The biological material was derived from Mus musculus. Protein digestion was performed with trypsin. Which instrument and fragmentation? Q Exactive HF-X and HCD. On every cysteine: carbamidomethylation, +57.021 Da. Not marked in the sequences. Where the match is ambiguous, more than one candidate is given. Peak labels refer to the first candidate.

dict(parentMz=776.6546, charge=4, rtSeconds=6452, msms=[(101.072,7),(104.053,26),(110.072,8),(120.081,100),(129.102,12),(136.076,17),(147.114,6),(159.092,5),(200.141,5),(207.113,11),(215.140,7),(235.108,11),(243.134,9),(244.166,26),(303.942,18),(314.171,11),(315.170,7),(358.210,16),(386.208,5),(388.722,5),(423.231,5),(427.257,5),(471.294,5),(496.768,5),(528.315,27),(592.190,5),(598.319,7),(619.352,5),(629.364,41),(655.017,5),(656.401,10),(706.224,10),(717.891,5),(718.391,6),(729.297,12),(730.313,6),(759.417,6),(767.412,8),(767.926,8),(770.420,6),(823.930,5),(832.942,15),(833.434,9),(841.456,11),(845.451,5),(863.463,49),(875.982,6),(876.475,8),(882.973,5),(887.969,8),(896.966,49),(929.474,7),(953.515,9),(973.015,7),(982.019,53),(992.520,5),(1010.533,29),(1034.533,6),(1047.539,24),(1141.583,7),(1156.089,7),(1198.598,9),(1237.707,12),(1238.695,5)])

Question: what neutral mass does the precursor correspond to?
(m/z − 1.00728) × 4 = 3102.589 Da.

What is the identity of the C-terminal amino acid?
K (lysine).

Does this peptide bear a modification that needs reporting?
No, there is none to report.

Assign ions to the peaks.
  147.114 y1
  244.166 y2
  358.210 y3
  471.294 y4
  528.315 y5
  629.364 y6
  388.722 y7^2+
  863.463 y8
  1010.533 y9
  1141.583 y10
  1198.598 y11
  243.134 b2
  314.171 b3
  427.257 b4
  656.401 b6
  717.891 b13^2+
  832.942 b15^2+
  896.966 b16^2+
  598.319 b16^3+
  953.515 b17^2+
  982.019 b18^2+
  655.017 b18^3+
  1047.539 b19^2+
  129.102 y1-18
  845.451 y8-18
  423.231 y8-18^2+
  992.520 y9-18
  496.768 y9-18^2+
  823.930 b15-18^2+
  887.969 b16-18^2+
  973.015 b18-18^2+
  1156.089 b21-17^2+
  215.140 a2
  207.113 int FS-28
  235.108 int FS
  386.208 int TGLN
  101.072 Imm-Q
  104.053 Imm-M
  110.072 Imm-H
  120.081 Imm-F
  159.092 Imm-W
  718.391 b13^2+ iso1

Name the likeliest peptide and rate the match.
LEALKTPGTWSHITEQIGMFSFTGLNPK
Probability correct: 0.99

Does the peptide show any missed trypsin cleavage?
After K5; 1 in total.

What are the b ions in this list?
b2, b3, b4, b6, b13, b15, b16, b17, b18 and b19.